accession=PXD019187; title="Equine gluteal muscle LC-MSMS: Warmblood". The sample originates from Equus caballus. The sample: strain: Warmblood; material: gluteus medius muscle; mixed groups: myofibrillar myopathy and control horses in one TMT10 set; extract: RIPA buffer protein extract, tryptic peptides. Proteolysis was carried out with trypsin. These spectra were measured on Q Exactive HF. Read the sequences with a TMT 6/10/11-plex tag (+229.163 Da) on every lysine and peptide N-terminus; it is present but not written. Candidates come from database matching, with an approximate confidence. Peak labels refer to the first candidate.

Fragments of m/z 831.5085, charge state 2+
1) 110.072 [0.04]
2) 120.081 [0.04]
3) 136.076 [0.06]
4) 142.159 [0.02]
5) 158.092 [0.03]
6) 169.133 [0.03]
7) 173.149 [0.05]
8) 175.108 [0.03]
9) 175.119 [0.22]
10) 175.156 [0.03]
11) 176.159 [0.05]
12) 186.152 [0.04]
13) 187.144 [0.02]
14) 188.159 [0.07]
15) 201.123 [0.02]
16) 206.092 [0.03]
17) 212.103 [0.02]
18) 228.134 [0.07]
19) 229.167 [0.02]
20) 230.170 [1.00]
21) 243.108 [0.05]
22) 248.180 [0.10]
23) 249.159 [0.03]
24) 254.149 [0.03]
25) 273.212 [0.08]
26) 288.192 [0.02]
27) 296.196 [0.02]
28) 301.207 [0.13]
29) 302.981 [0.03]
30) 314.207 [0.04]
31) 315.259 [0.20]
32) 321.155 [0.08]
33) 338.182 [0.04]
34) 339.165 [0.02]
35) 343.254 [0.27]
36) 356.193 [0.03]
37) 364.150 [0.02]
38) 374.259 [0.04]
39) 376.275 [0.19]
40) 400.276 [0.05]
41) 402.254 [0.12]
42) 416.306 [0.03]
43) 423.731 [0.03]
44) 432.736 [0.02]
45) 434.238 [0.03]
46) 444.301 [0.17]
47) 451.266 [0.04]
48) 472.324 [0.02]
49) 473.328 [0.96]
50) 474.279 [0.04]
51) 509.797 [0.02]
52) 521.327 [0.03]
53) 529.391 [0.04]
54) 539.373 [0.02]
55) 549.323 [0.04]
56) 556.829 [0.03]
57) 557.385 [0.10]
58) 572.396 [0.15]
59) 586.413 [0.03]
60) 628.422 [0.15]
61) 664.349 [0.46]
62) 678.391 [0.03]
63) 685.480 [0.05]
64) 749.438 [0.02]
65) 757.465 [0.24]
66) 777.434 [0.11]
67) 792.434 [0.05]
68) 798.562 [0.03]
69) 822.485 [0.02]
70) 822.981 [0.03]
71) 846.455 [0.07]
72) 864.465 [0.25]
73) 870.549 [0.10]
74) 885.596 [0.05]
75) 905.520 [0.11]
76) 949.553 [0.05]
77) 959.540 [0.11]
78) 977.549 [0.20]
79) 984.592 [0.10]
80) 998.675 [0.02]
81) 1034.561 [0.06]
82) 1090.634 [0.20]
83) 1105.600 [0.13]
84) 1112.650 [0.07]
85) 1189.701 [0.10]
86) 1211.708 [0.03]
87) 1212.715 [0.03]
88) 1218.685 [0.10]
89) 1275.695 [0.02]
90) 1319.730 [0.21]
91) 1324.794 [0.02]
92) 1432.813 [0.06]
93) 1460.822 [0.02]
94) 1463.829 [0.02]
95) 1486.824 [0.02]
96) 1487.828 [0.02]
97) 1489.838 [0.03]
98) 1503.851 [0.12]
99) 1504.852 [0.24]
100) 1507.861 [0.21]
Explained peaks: y_1 +K = 376.275 | y_2 +P = 473.328 | y_3 +V = 572.396 | y_4 +I = 685.480 | y_5 +L = 798.562 | y_6 +S = 885.596 | y_7 +I = 998.675 | b_1 +A = 301.207 | b_2 +T = 402.254 | b_3 +F = 549.323 | b_4 +D = 664.349 | b_5 +I = 777.434 | b_6 +S = 864.465 | b_7 +L = 977.549 | b_8 +I = 1090.634 | b_9 +V = 1189.701 | b_6-H2O = 846.455 | b_7-H2O = 959.540 | a_1 = 273.212 | a_2 = 374.259 | a_3 = 521.327 | a_5 = 749.438 | a_7 = 949.553 | int ISL-H2O = 296.196 | int ISL = 314.207 | int TFD = 364.150 | immonium F = 120.081 | intact tag = 230.170
Proposed peptide: ATFDISLIVPK (99%)
Molecular formula: C73[13C]8H134N14[15N]2O20; Theoretical neutral mass: 1661.0169 Da; Precursor error: -8.7 ppm; Matched intensity: 50%; Cleavages seen: 10 of 10; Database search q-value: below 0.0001; Protein's organism: Equus caballus; Observed mass: 1661.002 Da; Order not shown by the fragments: none
Another precursor seems to contribute: LTLAELNQVLYR, 2+, precursor 831.49. Ions: y_1 = 175.119 | y_2 = 338.182 | b_2 = 444.301 | y_3 = 451.266 | b_3 = 557.385 | b_4 = 628.422 | y_5 = 678.391 | b_5 = 757.465 | y_6 = 792.434 | b_6 = 870.549 | y_7 = 905.520 | b_7 = 984.592 | y_8 = 1034.561 | y_9 = 1105.600 | b_8 = 1112.650 | y_10 = 1218.685 | y_11 = 1319.730 | b_10 = 1324.794